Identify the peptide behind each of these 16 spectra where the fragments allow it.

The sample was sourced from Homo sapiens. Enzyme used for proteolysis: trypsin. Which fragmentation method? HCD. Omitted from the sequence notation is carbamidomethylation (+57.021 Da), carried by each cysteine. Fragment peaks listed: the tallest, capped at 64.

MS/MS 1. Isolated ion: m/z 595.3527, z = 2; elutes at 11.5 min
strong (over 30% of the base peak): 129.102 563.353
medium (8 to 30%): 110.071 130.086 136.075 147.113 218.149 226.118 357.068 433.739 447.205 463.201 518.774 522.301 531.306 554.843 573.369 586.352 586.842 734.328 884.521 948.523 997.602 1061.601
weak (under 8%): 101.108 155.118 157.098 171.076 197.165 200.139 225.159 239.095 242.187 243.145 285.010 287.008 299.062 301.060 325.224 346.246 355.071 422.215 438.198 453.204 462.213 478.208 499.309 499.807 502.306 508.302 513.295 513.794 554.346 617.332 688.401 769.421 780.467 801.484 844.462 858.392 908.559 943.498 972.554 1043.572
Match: KLM(ox)LDLNKAK
Probability: 99%
Runners-up: nothing close
Source protein: Trifunctional enzyme subunit beta, mitochondrial (HADHB, P55084)
Location: 181-190
Taxon: Homo sapiens
Ion assignments: 147.113: y1, 218.149: y2, 346.246: y3, 573.369: y5, 688.401: y6, 801.484: y7, 948.523: y8, 1061.601: y9, 531.306: y9^2, 242.187: b2, 502.306: b4, 617.332: b5, 844.462: b7, 972.554: b8, 522.301: b9^2, 129.102: y1-18, 130.086: y1-17, 200.139: y2-18, 884.521: y8-64, 997.602: y9-64, 499.309: y9-64^2, 225.159: b2-17, 325.224: b3-64, 780.467: b7-64, 908.559: b8-64, 513.295: b9-18^2, 513.794: b9-17^2, 101.108: a1, 563.353: prec-64^2, 586.352: prec-18^2, 586.842: prec-17^2

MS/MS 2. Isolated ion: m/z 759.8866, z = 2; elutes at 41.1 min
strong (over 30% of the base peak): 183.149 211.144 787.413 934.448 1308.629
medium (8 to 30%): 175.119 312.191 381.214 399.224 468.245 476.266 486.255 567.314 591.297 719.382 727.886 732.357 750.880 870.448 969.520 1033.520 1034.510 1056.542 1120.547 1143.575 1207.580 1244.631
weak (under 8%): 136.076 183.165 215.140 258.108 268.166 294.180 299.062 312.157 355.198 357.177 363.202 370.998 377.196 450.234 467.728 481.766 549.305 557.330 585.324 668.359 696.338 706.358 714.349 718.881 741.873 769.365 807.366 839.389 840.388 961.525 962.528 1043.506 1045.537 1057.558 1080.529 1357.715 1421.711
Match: PLTSSVM(ox)PVDVAMR
Probability: 99%
Runners-up: nothing close
Source protein: Protein phosphatase 1 regulatory subunit 3C (PPP1R3C, Q9UQK1)
Location: 14-27
Taxon: Homo sapiens
Ion assignments: 175.119: y1, 377.196: y3, 476.266: y4, 591.297: y5, 787.413: y7, 934.448: y8, 467.728: y8^2, 1033.520: y9, 1120.547: y10, 1207.580: y11, 1308.629: y12, 1421.711: y13, 211.144: b2, 312.191: b3, 399.224: b4, 486.255: b5, 585.324: b6, 732.357: b7, 1043.506: b10, 870.448: y8-64, 969.520: y9-64, 1143.575: y11-64, 1244.631: y12-64, 1357.715: y13-64, 294.180: b3-18, 381.214: b4-18, 468.245: b5-18, 567.314: b6-18, 668.359: b7-64, 714.349: b7-18, 183.149: a2, 557.330: a6, 727.886: prec-64^2, 750.880: prec-18^2, 215.140: LT internal, 312.157: PVD internal

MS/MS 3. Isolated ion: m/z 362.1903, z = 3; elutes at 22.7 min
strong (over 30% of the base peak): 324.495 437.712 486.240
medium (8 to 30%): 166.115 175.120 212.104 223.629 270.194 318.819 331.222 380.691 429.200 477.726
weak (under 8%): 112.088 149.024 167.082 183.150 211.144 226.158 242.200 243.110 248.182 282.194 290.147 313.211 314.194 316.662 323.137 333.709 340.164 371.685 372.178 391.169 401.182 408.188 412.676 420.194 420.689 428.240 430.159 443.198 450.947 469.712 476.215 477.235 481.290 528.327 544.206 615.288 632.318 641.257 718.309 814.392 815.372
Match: LPNQGEDRR
Probability: 99%
Runners-up: nothing close
Source protein: Mitochondrial genome maintenance exonuclease 1 (MGME1, Q9BQP7)
Location: 87-95
Taxon: Homo sapiens
Ion assignments: 175.120: y1, 331.222: y2, 166.115: y2^2, 223.629: y3^2, 632.318: y5, 316.662: y5^2, 380.691: y6^2, 437.712: y7^2, 486.240: y8^2, 324.495: y8^3, 211.144: b2, 313.211: y2-18, 314.194: y2-17, 428.240: y3-18, 615.288: y5-17, 371.685: y6-18^2, 372.178: y6-17^2, 429.200: y7-17^2, 477.235: y8-18^2, 477.726: y8-17^2, 183.150: a2, 212.104: PN internal, 243.110: NQ internal, 340.164: PNQ internal, 401.182: EDR internal, 430.159: QGED internal, 641.257: PNQGED internal, 112.088: imm(R-17)

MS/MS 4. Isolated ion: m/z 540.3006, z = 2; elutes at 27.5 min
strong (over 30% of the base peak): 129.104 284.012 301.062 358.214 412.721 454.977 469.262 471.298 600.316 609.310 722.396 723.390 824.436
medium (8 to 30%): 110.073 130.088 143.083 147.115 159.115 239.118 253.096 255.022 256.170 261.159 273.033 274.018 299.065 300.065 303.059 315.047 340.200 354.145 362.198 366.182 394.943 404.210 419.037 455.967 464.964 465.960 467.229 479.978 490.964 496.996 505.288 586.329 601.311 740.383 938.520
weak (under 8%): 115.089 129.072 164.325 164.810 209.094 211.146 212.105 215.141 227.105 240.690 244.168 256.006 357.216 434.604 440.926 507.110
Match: AAITHDIPNK
Probability: 99%
Runners-up: nothing close
Source protein: Golgin-45 (BLZF1, Q9H2G9)
Location: 86-95
Taxon: Homo sapiens
Ion assignments: 147.115: y1, 261.159: y2, 358.214: y3, 471.298: y4, 586.329: y5, 723.390: y6, 362.198: y6^2, 824.436: y7, 412.721: y7^2, 469.262: y8^2, 143.083: b2, 256.170: b3, 357.216: b4, 609.310: b6, 722.396: b7, 129.104: y1-18, 130.088: y1-17, 404.210: y7-17^2, 115.089: a2, 211.146: IP internal, 212.105: PN internal, 215.141: IT internal, 239.118: TH internal, 253.096: HD internal, 354.145: THD internal, 366.182: HDI internal, 467.229: ITHD internal, 110.073: imm(H)

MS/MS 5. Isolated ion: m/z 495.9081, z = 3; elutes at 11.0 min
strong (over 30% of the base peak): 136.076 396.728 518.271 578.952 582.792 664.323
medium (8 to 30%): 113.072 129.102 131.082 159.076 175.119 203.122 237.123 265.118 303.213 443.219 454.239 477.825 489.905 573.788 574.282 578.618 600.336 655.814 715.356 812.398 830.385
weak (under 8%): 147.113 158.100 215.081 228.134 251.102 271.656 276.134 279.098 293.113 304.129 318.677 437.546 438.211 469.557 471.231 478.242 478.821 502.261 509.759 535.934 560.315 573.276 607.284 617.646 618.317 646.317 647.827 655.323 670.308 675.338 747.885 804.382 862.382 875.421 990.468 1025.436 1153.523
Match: GTYEQDGRFEKR
Probability: 99%
Runners-up: nothing close
Source protein: Zinc finger protein 396 (ZNF396, Q96N95)
Location: 230-241
Taxon: Homo sapiens
Ion assignments: 175.119: y1, 303.213: y2, 396.728: y6^2, 454.239: y7^2, 518.271: y8^2, 582.792: y9^2, 664.323: y10^2, 443.219: y10^3, 159.076: b2, 509.759: y8-17^2, 573.788: y9-18^2, 574.282: y9-17^2, 655.323: y10-18^2, 655.814: y10-17^2, 304.129: b3-18, 131.082: a2, 489.905: prec-18^3, 237.123: TY-28 internal, 265.118: TY internal, 293.113: YE internal, 136.076: imm(Y)

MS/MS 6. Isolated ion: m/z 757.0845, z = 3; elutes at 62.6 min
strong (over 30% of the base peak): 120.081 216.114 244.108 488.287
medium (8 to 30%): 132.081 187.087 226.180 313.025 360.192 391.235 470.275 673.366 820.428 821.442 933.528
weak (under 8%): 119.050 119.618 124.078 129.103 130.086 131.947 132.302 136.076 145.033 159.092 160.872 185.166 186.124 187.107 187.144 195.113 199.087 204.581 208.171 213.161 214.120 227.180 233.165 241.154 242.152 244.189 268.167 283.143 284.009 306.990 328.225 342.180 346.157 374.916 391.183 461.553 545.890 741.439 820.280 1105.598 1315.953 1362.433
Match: GWFYTLLVLATALFGQPPFK
Probability: 90%
Runners-up: nothing close
Source protein: Isoleucine--tRNA ligase, cytoplasmic (IARS1, P41252)
Location: 566-585
Taxon: Homo sapiens
Ion assignments: 391.235: y3, 488.287: y4, 673.366: y6, 820.428: y7, 933.528: y8, 1105.598: y10, 244.108: b2, 391.183: b3, 129.103: y1-18, 130.086: y1-17, 470.275: y4-18, 216.114: a2, 185.166: LV-28 internal, 195.113: PP internal, 213.161: LV internal, 328.225: TLL internal, 342.180: PPF internal, 120.081: imm(F), 136.076: imm(Y), 159.092: imm(W)

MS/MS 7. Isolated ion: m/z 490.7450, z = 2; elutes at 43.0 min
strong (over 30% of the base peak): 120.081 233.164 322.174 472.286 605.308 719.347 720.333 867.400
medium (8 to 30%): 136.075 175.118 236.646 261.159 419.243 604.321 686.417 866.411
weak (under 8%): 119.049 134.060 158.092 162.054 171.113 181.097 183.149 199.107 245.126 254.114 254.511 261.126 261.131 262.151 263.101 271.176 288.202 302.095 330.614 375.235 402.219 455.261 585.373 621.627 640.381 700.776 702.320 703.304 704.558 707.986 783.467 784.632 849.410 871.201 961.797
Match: LFDN(deam)AMLR
Probability: 99%
Runners-up: nothing close
Ion assignments: 175.118: y1, 288.202: y2, 419.243: y3, 605.308: y5, 720.333: y6, 867.400: y7, 261.159: b2, 158.092: y1-17, 271.176: y2-17, 402.219: y3-17, 702.320: y6-18, 703.304: y6-17, 233.164: a2, 263.101: FD internal, 302.095: DN(deam)A internal, 120.081: imm(F)

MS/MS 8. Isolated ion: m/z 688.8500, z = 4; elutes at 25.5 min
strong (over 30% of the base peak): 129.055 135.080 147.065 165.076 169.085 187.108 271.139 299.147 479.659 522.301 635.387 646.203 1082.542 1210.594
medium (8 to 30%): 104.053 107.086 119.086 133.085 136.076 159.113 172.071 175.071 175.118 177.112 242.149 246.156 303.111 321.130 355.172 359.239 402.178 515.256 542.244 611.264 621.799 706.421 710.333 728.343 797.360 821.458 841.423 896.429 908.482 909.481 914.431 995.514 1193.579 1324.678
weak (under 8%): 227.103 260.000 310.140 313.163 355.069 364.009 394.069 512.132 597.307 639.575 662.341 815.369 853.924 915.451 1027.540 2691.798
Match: VSPETVDSVIMGN(deam)VLQSSSDAIYLAR
Probability: 55%
Runners-up: VSPETVDSVIMGNVLQSSSDAIYLAR picked at isotope +1 (confidence 40%)
Source protein: 3-ketoacyl-CoA thiolase, mitochondrial (ACAA2, P42765)
Location: 46-71
Taxon: Homo sapiens
Ion assignments under the best match: 175.118: y1, 246.156: y2, 359.239: y3, 522.301: y4, 635.387: y5, 706.421: y6, 821.458: y7, 908.482: y8, 995.514: y9, 1082.542: y10, 1210.594: y11, 662.341: y12^2, 187.108: b2, 728.343: b7, 815.369: b8, 914.431: b9, 1027.540: b10, 1193.579: y11-17, 710.333: b7-18, 797.360: b8-18, 896.429: b9-18, 159.113: a2, 175.071: SS internal, 227.103: PE internal, 242.149: LQ internal, 542.244: PETVD internal, 104.053: imm(M), 136.076: imm(Y)

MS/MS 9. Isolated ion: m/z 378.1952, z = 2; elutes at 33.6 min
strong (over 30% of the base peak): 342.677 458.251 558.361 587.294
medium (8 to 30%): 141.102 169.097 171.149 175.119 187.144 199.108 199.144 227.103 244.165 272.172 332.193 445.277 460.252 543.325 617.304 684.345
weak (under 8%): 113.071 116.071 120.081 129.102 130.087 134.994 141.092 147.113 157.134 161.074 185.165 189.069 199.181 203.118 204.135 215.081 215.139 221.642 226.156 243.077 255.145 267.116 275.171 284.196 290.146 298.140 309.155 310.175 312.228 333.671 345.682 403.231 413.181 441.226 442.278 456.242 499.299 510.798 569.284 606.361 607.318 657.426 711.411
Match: APEWPR
Probability: 98%
Runners-up: nothing close
Source protein: Glycogen [starch] synthase, muscle (GYS1, P13807)
Location: 690-695
Taxon: Homo sapiens
Ion assignments: 175.119: y1, 272.172: y2, 458.251: y3, 587.294: y4, 684.345: y5, 342.677: y5^2, 169.097: b2, 298.140: b3, 255.145: y2-17, 441.226: y3-17, 569.284: y4-18, 333.671: y5-18^2, 141.102: a2, 199.108: PE-28 internal, 227.103: PE internal, 413.181: PEW internal

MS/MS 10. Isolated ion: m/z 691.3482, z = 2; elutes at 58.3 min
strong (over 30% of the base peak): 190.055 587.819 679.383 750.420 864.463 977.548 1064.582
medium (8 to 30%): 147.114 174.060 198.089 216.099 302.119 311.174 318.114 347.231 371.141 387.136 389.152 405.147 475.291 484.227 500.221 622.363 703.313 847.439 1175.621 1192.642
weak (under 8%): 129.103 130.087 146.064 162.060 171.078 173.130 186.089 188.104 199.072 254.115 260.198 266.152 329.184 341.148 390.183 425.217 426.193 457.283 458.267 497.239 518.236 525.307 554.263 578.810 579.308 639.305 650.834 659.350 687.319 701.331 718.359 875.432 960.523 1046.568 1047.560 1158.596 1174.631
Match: (ac)-M(ox)QSINAGFQSLK
Probability: 99%
Runners-up: nothing close
Source protein: Transcription factor AP-4 (TFAP4, Q01664)
Location: 61-72
Taxon: Homo sapiens
Ion assignments: 147.114: y1, 260.198: y2, 347.231: y3, 475.291: y4, 622.363: y5, 679.383: y6, 750.420: y7, 864.463: y8, 977.548: y9, 1064.582: y10, 1192.642: y11, 190.055: b1, 318.114: b2, 405.147: b3, 518.236: b4, 703.313: b6, 129.103: y1-18, 130.087: y1-17, 457.283: y4-18, 458.267: y4-17, 847.439: y8-17, 960.523: y9-17, 1046.568: y10-18, 1047.560: y10-17, 1174.631: y11-18, 1175.621: y11-17, 587.819: y11-18^2, 254.115: b2-64, 341.148: b3-64, 387.136: b3-18, 500.221: b4-18, 162.060: a1, 659.350: prec-64^2, 186.089: NA internal, 188.104: QS-28 internal, 198.089: QS-18 internal, 216.099: QS internal, 311.174: QSI-18 internal, 329.184: QSI internal, 390.183: NAGF internal

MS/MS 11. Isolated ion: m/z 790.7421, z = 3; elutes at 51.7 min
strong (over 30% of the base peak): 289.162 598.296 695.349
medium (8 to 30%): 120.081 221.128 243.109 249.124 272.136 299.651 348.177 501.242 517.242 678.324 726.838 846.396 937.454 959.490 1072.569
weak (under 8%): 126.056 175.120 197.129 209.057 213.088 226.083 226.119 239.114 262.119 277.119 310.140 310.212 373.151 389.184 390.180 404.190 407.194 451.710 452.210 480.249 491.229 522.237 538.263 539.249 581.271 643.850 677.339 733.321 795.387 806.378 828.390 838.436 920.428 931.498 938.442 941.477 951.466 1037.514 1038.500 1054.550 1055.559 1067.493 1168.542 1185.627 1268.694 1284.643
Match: LPQYQTDLLLTFNQPPPDNR
Probability: 99%
Runners-up: nothing close
Source protein: Ran guanine nucleotide release factor (RANGRF, Q9HD47)
Location: 131-150
Taxon: Homo sapiens
Ion assignments: 175.120: y1, 289.162: y2, 404.190: y3, 501.242: y4, 598.296: y5, 299.651: y5^2, 695.349: y6, 348.177: y6^2, 937.454: y8, 846.396: b7, 959.490: b8, 1072.569: b9, 272.136: y2-17, 581.271: y5-17, 677.339: y6-18, 678.324: y6-17, 806.378: y7-17, 920.428: y8-17, 1067.493: y9-17, 1168.542: y10-17, 828.390: b7-18, 941.477: b8-18, 1054.550: b9-18, 1268.694: b11-18, 213.088: PD internal, 221.128: TF-28 internal, 226.119: PQ internal, 243.109: NQ internal, 249.124: TF internal, 262.119: FN internal, 310.140: PPD internal, 389.184: PQY internal, 390.180: FNQ internal, 407.194: PPPD internal, 491.229: TFNQ internal, 517.242: PQYQ internal, 733.321: PQYQTD internal, 120.081: imm(F), 1055.559: b9-18 isotope

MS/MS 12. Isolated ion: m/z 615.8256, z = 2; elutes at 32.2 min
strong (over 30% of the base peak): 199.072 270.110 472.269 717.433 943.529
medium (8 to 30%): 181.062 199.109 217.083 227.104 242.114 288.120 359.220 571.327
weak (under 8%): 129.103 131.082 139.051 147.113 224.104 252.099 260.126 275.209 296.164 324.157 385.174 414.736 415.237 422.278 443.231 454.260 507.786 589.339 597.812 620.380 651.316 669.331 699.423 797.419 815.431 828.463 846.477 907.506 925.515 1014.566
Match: (ac)-SSAPEPPTFKK
Probability: 99%
Runners-up: nothing close
Source protein: Small integral membrane protein 8 (SMIM8, Q96KF7)
Location: 2-12
Taxon: Homo sapiens
Ion assignments: 147.113: y1, 275.209: y2, 422.278: y3, 620.380: y5, 717.433: y6, 359.220: y6^2, 846.477: y7, 943.529: y8, 472.269: y8^2, 1014.566: y9, 507.786: y9^2, 217.083: b2, 288.120: b3, 385.174: b4, 129.103: y1-18, 699.423: y6-18, 828.463: y7-18, 414.736: y7-18^2, 925.515: y8-18, 199.072: b2-18, 270.110: b3-18, 260.126: a3, 199.109: PT internal, 227.104: PE internal, 296.164: PPT internal, 324.157: PEP internal, 443.231: PPTF internal, 571.327: PPTFK internal, 669.331: PEPPTF internal, 415.237: y7-18^2 isotope

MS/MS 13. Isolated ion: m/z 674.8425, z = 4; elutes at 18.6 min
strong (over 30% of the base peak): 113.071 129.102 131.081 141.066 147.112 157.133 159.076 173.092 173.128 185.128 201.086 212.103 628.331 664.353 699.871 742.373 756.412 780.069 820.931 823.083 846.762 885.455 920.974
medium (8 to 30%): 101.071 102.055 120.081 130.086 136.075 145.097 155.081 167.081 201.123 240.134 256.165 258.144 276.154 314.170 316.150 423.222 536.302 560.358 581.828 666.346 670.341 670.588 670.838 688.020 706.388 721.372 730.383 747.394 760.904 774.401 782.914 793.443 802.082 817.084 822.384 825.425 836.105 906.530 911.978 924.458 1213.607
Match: GTAELM(ox)QQKEATTEQQLKELFEK
Probability: 99%
Runners-up: nothing close
Source protein: Betaine--homocysteine S-methyltransferase 1 (BHMT, Q93088)
Location: 378-400
Taxon: Homo sapiens
Ion assignments: 147.112: y1, 276.154: y2, 423.222: y3, 536.302: y4, 793.443: y6, 906.530: y7, 581.828: y9^2, 747.394: y12^2, 782.914: y13^2, 742.373: y18^3, 780.069: y19^3, 823.083: y20^3, 846.762: y21^3, 159.076: b2, 129.102: y1-18, 130.086: y1-17, 258.144: y2-18, 774.401: y13-17^2, 141.066: b2-18, 212.103: b3-18, 131.081: a2, 670.341: prec-18^4, 670.588: prec-17^4, 314.170: AEL internal, 101.071: imm(Q), 102.055: imm(E), 120.081: imm(F), 670.838: prec-17^4 isotope

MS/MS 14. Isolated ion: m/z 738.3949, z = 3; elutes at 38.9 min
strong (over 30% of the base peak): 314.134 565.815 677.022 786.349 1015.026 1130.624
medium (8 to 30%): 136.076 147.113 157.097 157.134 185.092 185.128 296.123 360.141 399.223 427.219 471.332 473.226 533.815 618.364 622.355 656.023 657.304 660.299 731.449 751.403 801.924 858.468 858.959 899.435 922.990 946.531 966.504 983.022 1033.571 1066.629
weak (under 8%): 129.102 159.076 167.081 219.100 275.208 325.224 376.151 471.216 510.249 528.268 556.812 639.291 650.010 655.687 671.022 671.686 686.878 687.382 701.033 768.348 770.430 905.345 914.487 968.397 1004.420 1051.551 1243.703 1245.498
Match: LAPSEITEELPSSQLM(ox)PVKK
Probability: 99%
Runners-up: nothing close
Source protein: Zinc finger protein 396 (ZNF396, Q96N95)
Location: 153-172
Taxon: Homo sapiens
Ion assignments: 147.113: y1, 275.208: y2, 471.332: y4, 618.364: y5, 731.449: y6, 946.531: y8, 1033.571: y9, 1130.624: y10, 565.815: y10^2, 1243.703: y11, 622.355: y11^2, 686.878: y12^2, 751.403: y13^2, 801.924: y14^2, 858.468: y15^2, 922.990: y16^2, 966.504: y17^2, 1015.026: y18^2, 677.022: y18^3, 185.128: b2, 129.102: y1-18, 1066.629: y10-64, 533.815: y10-64^2, 556.812: y10-18^2, 157.134: a2, 157.097: PS-28 internal, 167.081: PS-18 internal, 185.092: PS internal, 296.123: PSE-18 internal, 314.134: PSE internal, 325.224: PVK internal, 360.141: TEE internal, 427.219: PSEI internal, 473.226: EITE internal, 528.268: PSEIT internal, 657.304: PSEITE internal, 660.299: PSSQLM(ox) internal, 687.382: y12^2 isotope

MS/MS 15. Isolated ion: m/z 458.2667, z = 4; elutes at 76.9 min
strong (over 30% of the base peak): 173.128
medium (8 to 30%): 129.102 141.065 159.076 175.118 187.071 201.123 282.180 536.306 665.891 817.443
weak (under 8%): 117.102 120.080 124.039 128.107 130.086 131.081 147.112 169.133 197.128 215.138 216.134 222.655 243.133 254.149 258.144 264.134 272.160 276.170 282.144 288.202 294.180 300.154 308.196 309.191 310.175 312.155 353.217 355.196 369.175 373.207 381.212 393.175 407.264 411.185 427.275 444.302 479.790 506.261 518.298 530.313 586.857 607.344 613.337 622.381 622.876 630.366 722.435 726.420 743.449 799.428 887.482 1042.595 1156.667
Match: SLGEISALTSKLADLRR
Probability: 99%
Runners-up: nothing close
Source protein: Vinculin (VCL, P18206)
Location: 434-450
Taxon: Homo sapiens
Ion assignments: 175.118: y1, 444.302: y3, 222.655: y3^2, 630.366: y5, 743.449: y6, 479.790: y8^2, 530.313: y9^2, 586.857: y10^2, 622.381: y11^2, 665.891: y12^2, 722.435: y13^2, 201.123: b2, 258.144: b3, 427.275: y3-17, 613.337: y5-17, 726.420: y6-17, 1042.595: y9-17, 369.175: b4-18, 173.128: a2, 131.081: SA-28 internal, 141.065: SA-18 internal, 159.076: SA internal, 187.071: GE internal, 197.128: LT-18 internal, 215.138: LT internal, 216.134: SK internal, 243.133: EI internal, 254.149: ISA-18 internal, 272.160: ISA internal, 282.144: LGE-18 internal, 300.154: LGE internal, 373.207: SALT internal

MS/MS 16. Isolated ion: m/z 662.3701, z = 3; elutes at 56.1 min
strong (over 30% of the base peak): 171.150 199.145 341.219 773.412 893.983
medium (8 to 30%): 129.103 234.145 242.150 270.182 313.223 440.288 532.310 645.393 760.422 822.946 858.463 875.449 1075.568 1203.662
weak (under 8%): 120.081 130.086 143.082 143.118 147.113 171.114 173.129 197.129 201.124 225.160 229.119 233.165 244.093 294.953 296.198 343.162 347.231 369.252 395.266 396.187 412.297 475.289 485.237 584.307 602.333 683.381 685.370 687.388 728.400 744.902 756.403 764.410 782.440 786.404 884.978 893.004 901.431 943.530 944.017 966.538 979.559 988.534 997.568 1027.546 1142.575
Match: VVAAVGDAVKSIDDIGGALSK
Probability: 99%
Runners-up: nothing close
Source protein: Hemoglobin subunit zeta (HBZ, P02008)
Location: 63-83
Taxon: Homo sapiens
Ion assignments: 147.113: y1, 234.145: y2, 347.231: y3, 475.289: y5, 532.310: y6, 645.393: y7, 760.422: y8, 875.449: y9, 988.534: y10, 1075.568: y11, 1203.662: y12, 602.333: y12^2, 687.388: y14^2, 744.902: y15^2, 773.412: y16^2, 822.946: y17^2, 858.463: y18^2, 893.983: y19^2, 199.145: b2, 270.182: b3, 341.219: b4, 440.288: b5, 683.381: b8, 782.440: b9, 997.568: b11, 129.103: y1-18, 130.086: y1-17, 201.124: y4-17^2, 764.410: y16-18^2, 884.978: y19-18^2, 979.559: b11-18, 171.150: a2, 313.223: a4, 143.082: AA internal, 143.118: VA-28 internal, 171.114: VA internal, 229.119: ID internal, 242.150: VAA internal, 244.093: GDA internal, 343.162: AVGD internal